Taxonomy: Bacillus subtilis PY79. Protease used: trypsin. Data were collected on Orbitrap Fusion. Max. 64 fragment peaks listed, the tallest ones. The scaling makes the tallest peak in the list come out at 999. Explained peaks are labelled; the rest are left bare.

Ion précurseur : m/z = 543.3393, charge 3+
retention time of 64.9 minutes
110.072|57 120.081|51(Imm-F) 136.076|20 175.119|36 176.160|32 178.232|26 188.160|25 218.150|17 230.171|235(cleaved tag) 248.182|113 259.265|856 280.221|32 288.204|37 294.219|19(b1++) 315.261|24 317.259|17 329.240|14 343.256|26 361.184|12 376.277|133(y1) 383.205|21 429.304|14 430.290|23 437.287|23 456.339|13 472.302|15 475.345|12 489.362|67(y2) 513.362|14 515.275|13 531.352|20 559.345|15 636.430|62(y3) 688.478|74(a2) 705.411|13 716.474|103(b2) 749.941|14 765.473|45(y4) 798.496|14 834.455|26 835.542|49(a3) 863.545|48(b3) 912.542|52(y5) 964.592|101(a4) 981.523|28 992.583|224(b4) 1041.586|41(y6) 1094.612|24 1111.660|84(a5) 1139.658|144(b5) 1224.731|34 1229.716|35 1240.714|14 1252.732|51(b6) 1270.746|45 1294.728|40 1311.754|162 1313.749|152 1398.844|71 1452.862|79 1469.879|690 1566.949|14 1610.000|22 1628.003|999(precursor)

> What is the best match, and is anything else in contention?
[+229.1629]-K[+229.1629]EFEFLK[+229.1629], high, 99%